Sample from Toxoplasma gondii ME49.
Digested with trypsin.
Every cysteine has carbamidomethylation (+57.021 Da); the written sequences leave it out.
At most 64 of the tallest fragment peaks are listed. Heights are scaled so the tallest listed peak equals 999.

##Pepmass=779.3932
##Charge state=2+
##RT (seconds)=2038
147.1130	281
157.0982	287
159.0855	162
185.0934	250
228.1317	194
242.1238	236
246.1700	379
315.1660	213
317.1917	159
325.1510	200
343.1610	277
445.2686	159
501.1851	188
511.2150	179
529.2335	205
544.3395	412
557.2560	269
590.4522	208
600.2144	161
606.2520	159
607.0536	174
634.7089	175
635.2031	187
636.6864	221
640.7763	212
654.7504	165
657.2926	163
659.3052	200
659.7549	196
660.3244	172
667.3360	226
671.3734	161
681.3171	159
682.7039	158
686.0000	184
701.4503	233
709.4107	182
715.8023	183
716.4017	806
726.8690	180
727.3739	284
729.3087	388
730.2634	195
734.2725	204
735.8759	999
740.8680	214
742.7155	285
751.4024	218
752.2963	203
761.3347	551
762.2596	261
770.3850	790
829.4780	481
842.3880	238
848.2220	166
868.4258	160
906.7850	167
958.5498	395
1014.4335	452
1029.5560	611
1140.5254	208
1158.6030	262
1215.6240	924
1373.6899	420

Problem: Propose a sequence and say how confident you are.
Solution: SPGTGEAEIGDVQAVK
Certainty: 99%

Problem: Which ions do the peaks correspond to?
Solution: y1 (147.1130) | a2 (157.0982) | b2 (185.0934) | a4 (315.1660) | b4-H2O (325.1510) | b4 (343.1610) | b6-H2O (511.2150) | y5 (544.3395) | y7 (716.4017) | y15-H2O²⁺ (726.8690) | y15-H2O²⁺ isotope (727.3739) | b8 (729.3087) | y15²⁺ (735.8759) | parent-H2O²⁺ (770.3850) | y8 (829.4780) | b9 (842.3880) | b11 (1014.4335) | y10 (1029.5560) | y11 (1158.6030) | y12 (1215.6240) | y14 (1373.6899)

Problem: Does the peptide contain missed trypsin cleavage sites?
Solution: There are none.